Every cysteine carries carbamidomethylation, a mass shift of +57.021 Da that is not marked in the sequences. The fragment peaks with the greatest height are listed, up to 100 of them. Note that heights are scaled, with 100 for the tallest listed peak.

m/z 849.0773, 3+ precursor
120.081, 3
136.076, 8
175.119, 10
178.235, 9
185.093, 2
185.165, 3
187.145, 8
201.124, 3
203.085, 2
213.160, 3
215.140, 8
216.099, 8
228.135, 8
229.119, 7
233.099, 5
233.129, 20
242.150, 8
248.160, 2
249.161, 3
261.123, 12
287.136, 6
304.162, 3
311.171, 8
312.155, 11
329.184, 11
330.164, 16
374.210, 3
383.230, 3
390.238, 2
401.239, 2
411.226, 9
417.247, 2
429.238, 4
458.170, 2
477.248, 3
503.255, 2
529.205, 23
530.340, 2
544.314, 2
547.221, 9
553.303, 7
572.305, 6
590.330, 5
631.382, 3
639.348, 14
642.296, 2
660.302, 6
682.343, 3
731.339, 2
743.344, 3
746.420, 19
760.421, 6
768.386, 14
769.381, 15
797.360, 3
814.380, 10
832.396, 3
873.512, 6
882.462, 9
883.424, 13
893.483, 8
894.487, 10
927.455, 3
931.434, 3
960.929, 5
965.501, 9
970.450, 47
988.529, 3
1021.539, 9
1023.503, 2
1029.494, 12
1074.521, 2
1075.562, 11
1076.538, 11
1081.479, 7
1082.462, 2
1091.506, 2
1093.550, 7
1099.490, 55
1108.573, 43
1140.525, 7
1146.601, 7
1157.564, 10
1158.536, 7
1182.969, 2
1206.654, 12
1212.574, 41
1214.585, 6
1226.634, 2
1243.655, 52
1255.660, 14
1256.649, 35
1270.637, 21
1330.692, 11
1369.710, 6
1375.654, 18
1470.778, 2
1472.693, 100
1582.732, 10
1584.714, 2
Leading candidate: EMTNAIATIQPYLESDESYTLR
Confidence in the match: secure, 99%
Close rivals: none found
Mods: none; Formula: C110H173N27O40S; Theoretical neutral mass: 2544.2054 Da; Precursor error: +1.8 ppm; Backbone bonds with an ion: 13 of 21; Protein match: Condensin complex subunit 1 (LOC113499036, A0A7E5W3F9); Residues: 312-333; Protein's organism: Trichoplusia ni; Precursor neutral mass: 2544.210 Da
Assignments: 175.12: y1, 639.35: y5, 768.39: y6, 883.42: y7, 970.45: y8, 1099.49: y9, 1212.57: y10, 1375.65: y11, 1472.69: y12, 547.22: b5, 660.30: b6, 731.34: b7, 832.40: b8, 311.17: y5-H2O^2, 1081.48: y9-H2O, 1082.46: y9-NH3, 1582.73: y13-H2O, 458.17: b4-H2O, 529.21: b5-H2O, 642.30: b6-H2O, 814.38: b8-H2O, 927.46: b9-H2O, 233.10: a2, 187.15: int TI-CO, 215.14: int TI, 216.10: int TN, 233.13: int PY-CO, 242.15: int IQ, 261.12: int PY, 287.14: int TNA, 312.16: int LES-H2O, 330.16: int LES, 374.21: int PYL, 136.08: imm. Y

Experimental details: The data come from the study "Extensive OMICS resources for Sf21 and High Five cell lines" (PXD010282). Species listed for the study: Spodoptera frugiperda and Trichoplusia ni. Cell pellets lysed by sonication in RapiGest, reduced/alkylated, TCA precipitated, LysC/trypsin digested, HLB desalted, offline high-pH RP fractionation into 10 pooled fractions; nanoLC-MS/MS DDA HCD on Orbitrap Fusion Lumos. Conditions of this sample: strain: High Five; material: cells; extract: tryptic peptides, high pH reversed-phase prefractionated; method: MaxQuant Andromeda peak list, HCD FTMS. enzyme=trypsin. Fragments with a clear isotope pattern were recalculated as singly charged ions.